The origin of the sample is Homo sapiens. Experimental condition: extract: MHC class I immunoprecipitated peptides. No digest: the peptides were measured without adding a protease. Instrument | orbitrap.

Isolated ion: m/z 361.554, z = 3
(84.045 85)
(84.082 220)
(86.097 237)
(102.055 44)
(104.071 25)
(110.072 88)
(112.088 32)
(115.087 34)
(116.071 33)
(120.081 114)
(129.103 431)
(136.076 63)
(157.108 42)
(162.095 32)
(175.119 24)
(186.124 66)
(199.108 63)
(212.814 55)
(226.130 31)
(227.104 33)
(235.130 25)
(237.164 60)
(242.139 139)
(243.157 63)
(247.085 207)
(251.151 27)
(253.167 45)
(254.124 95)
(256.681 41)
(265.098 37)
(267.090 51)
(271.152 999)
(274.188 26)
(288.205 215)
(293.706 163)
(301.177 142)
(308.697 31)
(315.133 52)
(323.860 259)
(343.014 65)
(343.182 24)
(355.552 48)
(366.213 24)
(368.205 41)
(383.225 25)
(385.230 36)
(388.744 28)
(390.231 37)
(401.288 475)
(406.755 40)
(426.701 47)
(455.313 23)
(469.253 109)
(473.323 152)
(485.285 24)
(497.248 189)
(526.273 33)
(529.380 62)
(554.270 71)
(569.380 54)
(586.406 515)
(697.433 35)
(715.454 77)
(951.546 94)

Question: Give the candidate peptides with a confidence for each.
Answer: RNPEGKIRL
P(correct): 99%

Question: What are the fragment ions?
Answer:
271.152 → b(2)
586.406 → y(5)
401.288 → y(3)
86.097 → imm. L/I
84.082 → imm. K-NH3
288.205 → y(2)
497.248 → b(4)
293.706 → y(5)^2
469.253 → a(4)
254.124 → b(2)-NH3
951.546 → b(8)
84.045 → imm. E-H2O
715.454 → y(6)
554.270 → b(5)
186.124 → int. GK
199.108 → int. PE-CO
243.157 → a(2)
529.380 → y(4)
569.380 → y(5)-NH3
355.552 → precursor-H2O^3
102.055 → imm. E
256.681 → y(4)-NH3^2
368.205 → b(3)
406.755 → y(7)^2
697.433 → y(6)-H2O
526.273 → a(5)
227.104 → int. PE
112.088 → imm. R-NH3
455.313 → int. GKIR

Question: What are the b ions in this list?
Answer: b2, b3, b4, b5 and b8.

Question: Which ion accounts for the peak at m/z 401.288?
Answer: Peak at m/z 401.288, assigned y(3): the last 3 residues (IRL), charge 1+.